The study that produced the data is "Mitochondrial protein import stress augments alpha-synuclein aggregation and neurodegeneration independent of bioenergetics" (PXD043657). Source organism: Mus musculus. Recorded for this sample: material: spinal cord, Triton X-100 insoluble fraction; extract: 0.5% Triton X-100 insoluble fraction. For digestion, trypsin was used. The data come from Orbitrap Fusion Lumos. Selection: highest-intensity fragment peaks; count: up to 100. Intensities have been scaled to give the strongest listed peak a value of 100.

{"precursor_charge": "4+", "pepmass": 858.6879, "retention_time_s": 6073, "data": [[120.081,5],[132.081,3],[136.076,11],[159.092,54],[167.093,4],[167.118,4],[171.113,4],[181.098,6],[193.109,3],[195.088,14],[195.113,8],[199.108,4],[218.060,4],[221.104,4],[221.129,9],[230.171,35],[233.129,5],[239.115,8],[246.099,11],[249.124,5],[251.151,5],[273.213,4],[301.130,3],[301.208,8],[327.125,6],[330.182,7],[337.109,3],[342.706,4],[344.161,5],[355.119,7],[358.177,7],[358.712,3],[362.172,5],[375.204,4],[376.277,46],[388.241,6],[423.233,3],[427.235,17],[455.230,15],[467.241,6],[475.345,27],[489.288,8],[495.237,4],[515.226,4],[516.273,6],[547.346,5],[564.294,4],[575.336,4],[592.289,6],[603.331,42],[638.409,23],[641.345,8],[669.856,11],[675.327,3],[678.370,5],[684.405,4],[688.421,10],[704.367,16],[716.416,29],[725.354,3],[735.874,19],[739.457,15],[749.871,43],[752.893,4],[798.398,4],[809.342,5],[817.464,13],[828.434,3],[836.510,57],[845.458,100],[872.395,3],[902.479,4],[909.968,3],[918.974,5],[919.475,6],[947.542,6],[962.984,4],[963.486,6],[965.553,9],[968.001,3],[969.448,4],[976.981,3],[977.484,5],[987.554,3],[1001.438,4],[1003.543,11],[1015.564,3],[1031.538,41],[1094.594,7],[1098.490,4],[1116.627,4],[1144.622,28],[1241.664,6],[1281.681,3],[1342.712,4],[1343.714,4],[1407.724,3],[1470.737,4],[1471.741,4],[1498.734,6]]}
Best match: (+229.16)-ASTNLEWLHGC(+57.02)PPPYHTFEEPTYVK(+229.16)
Probability: 0.99
Modified residues: a TMT 6/10/11-plex tag on the N-terminus, carbamidomethylation on C11 and a TMT 6/10/11-plex tag on K25; Elemental formula: C153[13C]8H233N35[15N]2O44S; Calculated monoisotopic mass: 3430.7062 Da; Precursor mass error: +4.7 ppm; Explained intensity: 82%; Backbone bonds with an ion: 22 of 24; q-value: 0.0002; Measured neutral mass: 3430.722 Da; Termini: one end was not made by the enzyme; Residues whose order the peaks leave open: P13-Y15
Assigned peaks: 120.081 [immonium F] | 136.076 [immonium Y] | 159.092 [immonium W] | 167.093 [int(HG-CO)] | 167.118 [int(PP-CO)] | 171.113 [int(PT-CO)] | 181.098 [int(PT-H2O)] | 195.088 [int(HG)] | 195.113 [int(PP)] | 199.108 [int(PT)] | 218.060 [int(GC(+57.02))] | 221.104 [int(HT-H2O)] | 221.129 [int(TF-CO)] | 230.171 [intact tag] | 239.115 [int(HT)] | 249.124 [int(TF)] | 251.151 [int(LH)] | 273.213 [a1] | 301.130 [int(YH)] | 301.208 [b1] | 344.161 [int(PTY-H2O)] | 355.119 [int(HGC(+57.02))] | 358.177 [int(PPY)] | 362.172 [int(PTY)] | 376.277 [y1] | 388.241 [b2] | 455.230 [int(PPPY)] | 475.345 [y2] | 489.288 [b3] | 495.237 [int(PPYH)] | 515.226 [int(HTFE)] | 575.336 [a4] | 592.289 [int(PPPYH)] | 603.331 [b4] | 638.409 [y3] | 641.345 [b9(2+)] | 669.856 [b10(2+)] | 688.421 [a5] | 716.416 [b5] | 739.457 [y4] | 749.871 [b11(2+)] | 798.398 [b12(2+)] | 817.464 [a6] | 828.434 [b6-NH3] | 836.510 [y5] | 845.458 [b6] | 909.968 [y13-H2O(2+)] | 918.974 [y13(2+)] | 919.475 [y13(2+) 13C] | 947.542 [y6-H2O] | 965.553 [y6] | 976.981 [b15(2+)] | 977.484 [b15(2+) 13C] | 1003.543 [a7] | 1031.538 [b7] | 1094.594 [y7] | 1116.627 [a8] | 1144.622 [b8] | 1241.664 [y8] | 1281.681 [b9] | 1342.712 [y9] | 1343.714 [y9 13C] | 1470.737 [a11] | 1471.741 [a11 13C] | 1498.734 [b11]